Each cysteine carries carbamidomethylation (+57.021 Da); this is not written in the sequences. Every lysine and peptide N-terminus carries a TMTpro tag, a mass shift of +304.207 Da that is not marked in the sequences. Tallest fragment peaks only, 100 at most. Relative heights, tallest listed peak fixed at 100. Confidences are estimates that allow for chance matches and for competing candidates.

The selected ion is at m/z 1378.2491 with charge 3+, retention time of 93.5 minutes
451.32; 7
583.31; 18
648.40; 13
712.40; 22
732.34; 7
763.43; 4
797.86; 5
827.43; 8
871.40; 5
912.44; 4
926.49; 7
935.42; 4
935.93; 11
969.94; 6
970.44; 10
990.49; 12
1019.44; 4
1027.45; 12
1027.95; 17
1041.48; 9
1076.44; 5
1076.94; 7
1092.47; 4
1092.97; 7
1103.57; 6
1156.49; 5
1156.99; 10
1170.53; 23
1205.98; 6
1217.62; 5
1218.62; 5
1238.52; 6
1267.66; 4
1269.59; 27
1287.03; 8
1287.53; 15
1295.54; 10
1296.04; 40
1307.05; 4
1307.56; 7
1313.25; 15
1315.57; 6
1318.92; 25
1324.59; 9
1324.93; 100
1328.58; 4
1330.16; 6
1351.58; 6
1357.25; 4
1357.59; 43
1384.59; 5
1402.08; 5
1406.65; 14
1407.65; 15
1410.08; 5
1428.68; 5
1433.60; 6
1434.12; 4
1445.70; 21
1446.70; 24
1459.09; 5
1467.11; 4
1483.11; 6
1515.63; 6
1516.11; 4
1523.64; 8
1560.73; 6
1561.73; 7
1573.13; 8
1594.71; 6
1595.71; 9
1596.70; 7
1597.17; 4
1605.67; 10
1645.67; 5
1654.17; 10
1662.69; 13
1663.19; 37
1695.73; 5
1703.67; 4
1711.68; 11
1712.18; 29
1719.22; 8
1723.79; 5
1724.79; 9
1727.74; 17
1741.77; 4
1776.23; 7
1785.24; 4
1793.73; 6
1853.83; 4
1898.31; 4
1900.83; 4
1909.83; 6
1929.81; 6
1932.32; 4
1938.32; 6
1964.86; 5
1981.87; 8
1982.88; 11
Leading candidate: YDNTNEEVHGMFQS(+79.97)DEEYDNNNLYDNM(+15.99)K [99%]
Chemical formula: C159[13C]14H253N40[15N]4O67PS2 | Calculated monoisotopic mass: 4131.7273 Da | Explained intensity: 42% | Cleavages seen: 20 of 27 | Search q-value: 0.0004 | Order not fixed by the main ion series: Y1-D2, N3-N5, S14-D15, N26-M27
Identified fragments: 451.32 is y1, 583.31 is b2, 648.40 is y3-CH4SO, 712.40 is y3, 732.34 is b10²⁺, 763.43 is y4-CH4SO, 797.86 is b11²⁺, 827.43 is y4, 871.40 is b12²⁺, 912.44 is b5, 926.49 is y5-CH4SO, 935.42 is b13²⁺, 969.94 is b14-H3PO4²⁺, 970.44 is b14-H3PO4²⁺+i, 990.49 is y5, 1027.45 is b15-H3PO4²⁺, 1027.95 is b15-H3PO4²⁺+i, 1041.48 is b6, 1076.44 is b15²⁺, 1076.94 is b15²⁺+i, 1103.57 is y6, 1156.49 is b17-H3PO4²⁺, 1156.99 is b17-H3PO4²⁺+i, 1170.53 is b7, 1217.62 is y7, 1218.62 is y7+i, 1267.66 is y8-CH4SO, 1269.59 is b8, 1295.54 is b19-H3PO4²⁺, 1406.65 is b9, 1407.65 is b9+i, 1428.68 is y9-NH3, 1445.70 is y9, 1446.70 is y9+i, 1560.73 is y10, 1561.73 is y10+i, 1594.71 is b11, 1595.71 is b11+i, 1719.22 is b26-H3PO4²⁺, 1723.79 is y11, 1724.79 is y11+i, 1741.77 is b12, 1964.86 is y13-NH3, 1981.87 is y13, 1982.88 is y13+i

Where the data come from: The sample analysed here came from Plasmodium falciparum 3D7. Experimental condition: strain: 3D7; material: schizonts; treatment: compound 2 for 2 h then washout for 15 min; extract: phosphopeptides (SMOAC TiO2 and Fe-NTA), high pH reversed-phase fraction; tmt mix: PKG-GFP control, pkg T695A and pkg T695E lines (rapamycin treated), 3 biological x 2 technical replicates; fraction: 4. Digest: trypsin. The fragmentation method was CID, and the measurements were made on Orbitrap Eclipse.